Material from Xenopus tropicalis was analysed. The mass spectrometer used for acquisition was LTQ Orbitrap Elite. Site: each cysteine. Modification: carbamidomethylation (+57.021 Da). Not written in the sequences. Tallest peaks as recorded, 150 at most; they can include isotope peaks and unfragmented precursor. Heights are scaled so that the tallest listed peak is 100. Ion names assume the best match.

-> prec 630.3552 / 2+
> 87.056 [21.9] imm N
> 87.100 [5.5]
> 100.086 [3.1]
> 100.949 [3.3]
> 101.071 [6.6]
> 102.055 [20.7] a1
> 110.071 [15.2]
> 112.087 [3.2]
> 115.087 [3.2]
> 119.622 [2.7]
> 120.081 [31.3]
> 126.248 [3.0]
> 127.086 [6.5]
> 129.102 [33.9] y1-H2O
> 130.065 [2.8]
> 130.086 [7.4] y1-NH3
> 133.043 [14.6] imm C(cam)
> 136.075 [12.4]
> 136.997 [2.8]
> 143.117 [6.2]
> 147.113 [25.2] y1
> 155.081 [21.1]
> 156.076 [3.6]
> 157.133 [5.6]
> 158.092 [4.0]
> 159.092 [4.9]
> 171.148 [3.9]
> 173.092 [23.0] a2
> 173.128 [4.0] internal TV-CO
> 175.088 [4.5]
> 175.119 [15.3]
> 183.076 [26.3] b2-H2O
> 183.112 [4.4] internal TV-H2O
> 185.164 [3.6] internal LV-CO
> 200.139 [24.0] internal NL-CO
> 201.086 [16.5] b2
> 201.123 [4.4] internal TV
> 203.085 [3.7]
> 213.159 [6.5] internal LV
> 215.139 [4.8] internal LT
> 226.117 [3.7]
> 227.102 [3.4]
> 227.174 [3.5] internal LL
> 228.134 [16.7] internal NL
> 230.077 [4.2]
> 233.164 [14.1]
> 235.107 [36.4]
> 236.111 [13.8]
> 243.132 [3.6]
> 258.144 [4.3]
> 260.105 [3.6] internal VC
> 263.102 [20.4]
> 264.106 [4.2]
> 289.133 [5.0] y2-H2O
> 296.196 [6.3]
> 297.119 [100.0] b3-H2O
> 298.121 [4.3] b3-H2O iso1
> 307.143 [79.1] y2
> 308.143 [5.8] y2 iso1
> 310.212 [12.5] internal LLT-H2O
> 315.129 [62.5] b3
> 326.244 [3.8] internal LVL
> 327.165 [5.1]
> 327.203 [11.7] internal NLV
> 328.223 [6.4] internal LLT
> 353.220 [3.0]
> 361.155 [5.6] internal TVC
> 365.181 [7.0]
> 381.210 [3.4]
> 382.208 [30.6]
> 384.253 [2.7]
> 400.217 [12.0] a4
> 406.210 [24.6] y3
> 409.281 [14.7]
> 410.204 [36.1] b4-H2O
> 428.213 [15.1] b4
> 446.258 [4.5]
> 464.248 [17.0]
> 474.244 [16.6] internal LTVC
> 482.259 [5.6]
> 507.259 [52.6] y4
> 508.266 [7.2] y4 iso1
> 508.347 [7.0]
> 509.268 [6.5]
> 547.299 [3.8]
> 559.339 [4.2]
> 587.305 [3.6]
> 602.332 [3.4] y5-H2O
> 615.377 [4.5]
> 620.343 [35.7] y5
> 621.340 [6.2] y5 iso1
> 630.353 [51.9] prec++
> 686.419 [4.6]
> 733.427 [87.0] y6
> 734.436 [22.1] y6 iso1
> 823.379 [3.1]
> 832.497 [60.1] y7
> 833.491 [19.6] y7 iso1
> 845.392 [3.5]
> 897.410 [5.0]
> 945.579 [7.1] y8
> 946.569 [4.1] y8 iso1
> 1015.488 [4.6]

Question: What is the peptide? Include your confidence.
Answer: EANLVLLTVCK, 99%

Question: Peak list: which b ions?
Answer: b2, b3 and b4.

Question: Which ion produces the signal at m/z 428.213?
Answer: The peak at m/z 428.213 is b4: the first 4 residues (EANL), charge 1+.